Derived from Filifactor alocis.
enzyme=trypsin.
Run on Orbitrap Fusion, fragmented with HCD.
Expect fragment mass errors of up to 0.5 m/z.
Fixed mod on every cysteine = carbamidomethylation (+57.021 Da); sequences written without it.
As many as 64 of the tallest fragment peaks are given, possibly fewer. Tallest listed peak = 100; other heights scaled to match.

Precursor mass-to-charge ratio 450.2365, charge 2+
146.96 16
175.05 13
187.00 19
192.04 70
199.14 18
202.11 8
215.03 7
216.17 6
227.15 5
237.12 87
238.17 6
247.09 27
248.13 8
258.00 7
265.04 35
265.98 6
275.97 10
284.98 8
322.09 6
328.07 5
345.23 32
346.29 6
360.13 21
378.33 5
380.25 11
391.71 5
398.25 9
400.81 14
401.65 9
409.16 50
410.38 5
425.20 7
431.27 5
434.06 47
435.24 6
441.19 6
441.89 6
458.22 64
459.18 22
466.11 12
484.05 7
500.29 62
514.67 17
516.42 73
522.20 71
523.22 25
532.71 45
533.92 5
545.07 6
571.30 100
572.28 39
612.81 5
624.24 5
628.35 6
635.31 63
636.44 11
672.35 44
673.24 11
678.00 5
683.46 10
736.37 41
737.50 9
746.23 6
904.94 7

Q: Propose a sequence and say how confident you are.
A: YTIISM(ox)R, probability 99%

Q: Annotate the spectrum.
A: 175.05 is y(1); 322.09 is y(2); 409.16 is y(3); 522.20 is y(4); 635.31 is y(5); 736.37 is y(6); 265.04 is b(2); 247.09 is b(2)-H2O; 360.13 is b(3)-H2O; 237.12 is a(2); 441.19 is precursor-H2O²⁺; 523.22 is y(4) iso1; 636.44 is y(5) iso1; 737.50 is y(6) iso1

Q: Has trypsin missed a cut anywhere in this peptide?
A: None were missed.

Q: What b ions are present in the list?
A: b2.

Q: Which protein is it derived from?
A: Acetylornithine aminotransferase (argD, D6GTY0), residues 134 to 140.